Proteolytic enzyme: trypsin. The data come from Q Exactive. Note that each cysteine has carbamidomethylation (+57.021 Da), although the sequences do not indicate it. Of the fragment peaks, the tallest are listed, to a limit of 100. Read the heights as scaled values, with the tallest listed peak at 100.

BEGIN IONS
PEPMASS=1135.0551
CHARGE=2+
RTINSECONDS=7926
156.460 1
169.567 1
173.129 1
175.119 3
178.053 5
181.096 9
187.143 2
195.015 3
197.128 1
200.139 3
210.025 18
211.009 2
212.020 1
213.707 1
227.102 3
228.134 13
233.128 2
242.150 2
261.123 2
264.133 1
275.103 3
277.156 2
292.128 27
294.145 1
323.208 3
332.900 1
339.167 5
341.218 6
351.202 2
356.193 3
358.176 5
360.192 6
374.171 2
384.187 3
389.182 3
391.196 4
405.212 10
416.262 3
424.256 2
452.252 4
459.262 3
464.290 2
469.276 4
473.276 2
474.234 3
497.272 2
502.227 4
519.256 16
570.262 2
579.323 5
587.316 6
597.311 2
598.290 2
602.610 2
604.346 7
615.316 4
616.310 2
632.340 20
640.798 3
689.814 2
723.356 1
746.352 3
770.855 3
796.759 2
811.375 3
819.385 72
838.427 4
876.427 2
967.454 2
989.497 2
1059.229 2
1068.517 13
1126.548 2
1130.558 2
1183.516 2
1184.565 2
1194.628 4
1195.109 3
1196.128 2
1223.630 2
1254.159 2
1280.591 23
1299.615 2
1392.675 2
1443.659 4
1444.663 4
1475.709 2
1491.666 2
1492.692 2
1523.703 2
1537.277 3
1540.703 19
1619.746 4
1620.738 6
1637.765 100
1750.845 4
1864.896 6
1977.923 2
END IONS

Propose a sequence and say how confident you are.
YQLNLPPYPDTECVYRLQ (very high, 99%)

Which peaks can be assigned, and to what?
200.139 internal LN-28, 228.134 internal LN, 233.128 internal PY-28, 242.150 y2-18, 261.123 internal PY, 264.133 a2, 275.103 b2-17, 292.128 b2, 341.218 internal LNL, 356.193 internal QLN, 358.176 internal PPY, 405.212 b3, 416.262 y3, 469.276 internal QLNL, 502.227 b4-17, 519.256 b4, 579.323 y4, 604.346 a5, 615.316 b5-17, 632.340 b5, 640.798 y10(2+), 770.855 y12(2+), 819.385 y13(2+), 838.427 y6, 967.454 y7, 989.497 b8, 1068.517 y8, 1126.548 p-17(2+), 1184.565 b10-17, 1280.591 y10, 1443.659 y11, 1444.663 y11 13C, 1523.703 y12-17, 1540.703 y12, 1619.746 y13-18, 1620.738 y13-17, 1637.765 y13, 1750.845 y14, 1864.896 y15

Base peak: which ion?
The ion observed at m/z 1637.765 is y13. It represents the last 13 residues (PPYPDTECVYRLQ), charge 1+.

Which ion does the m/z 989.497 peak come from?
mz=989.497; ion=b8; description=the first 8 residues (YQLNLPPY), charge 1+